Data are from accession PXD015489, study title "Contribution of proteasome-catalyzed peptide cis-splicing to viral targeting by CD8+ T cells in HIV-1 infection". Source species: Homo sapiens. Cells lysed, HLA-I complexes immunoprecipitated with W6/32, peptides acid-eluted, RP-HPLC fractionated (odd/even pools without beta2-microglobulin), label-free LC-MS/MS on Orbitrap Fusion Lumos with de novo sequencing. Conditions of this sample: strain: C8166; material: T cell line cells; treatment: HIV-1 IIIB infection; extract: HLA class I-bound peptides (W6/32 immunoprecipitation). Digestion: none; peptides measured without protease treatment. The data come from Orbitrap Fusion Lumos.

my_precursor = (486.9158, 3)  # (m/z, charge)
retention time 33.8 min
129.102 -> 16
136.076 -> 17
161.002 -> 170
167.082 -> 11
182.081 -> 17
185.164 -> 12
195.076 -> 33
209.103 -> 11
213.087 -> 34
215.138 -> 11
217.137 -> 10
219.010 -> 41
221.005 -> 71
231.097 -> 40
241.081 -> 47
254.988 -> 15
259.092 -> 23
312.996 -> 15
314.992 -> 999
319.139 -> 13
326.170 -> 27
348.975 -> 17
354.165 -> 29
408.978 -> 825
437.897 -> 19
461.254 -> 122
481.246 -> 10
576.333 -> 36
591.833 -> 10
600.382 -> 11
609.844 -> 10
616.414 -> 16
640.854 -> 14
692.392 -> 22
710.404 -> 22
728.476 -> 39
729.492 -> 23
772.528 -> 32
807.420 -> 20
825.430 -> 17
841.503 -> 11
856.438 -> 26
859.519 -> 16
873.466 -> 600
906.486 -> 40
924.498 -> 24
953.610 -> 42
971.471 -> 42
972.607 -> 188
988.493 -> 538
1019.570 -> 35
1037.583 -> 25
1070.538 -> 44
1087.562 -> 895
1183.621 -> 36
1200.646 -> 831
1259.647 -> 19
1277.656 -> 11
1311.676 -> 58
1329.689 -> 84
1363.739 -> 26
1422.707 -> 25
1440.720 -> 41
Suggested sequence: EEIVDLRERHY
Confidence: confident, 99%
Not ruled out: n/a
Elemental formula: C63H99N19O21; Share of listed intensity explained: 51%; Protein: AP-1 complex-associated regulatory protein (AP1AR, Q63HQ0); Residues: 67-77; Protein's organism: Homo sapiens; Observed mass: 1457.726 Da
Interpreted peaks: 136.076 imm. Y; 182.081 y1; 231.097 a2; 241.081 b2-18; 259.092 b2; 319.139 y2; 354.165 b3-18; 856.438 y6-17; 873.466 y6; 971.471 y7-17; 988.493 y7; 1070.538 y8-17; 1087.562 y8; 1183.621 y9-17; 1200.646 y9; 1259.647 b10-18; 1277.656 b10; 1311.676 y10-18; 1329.689 y10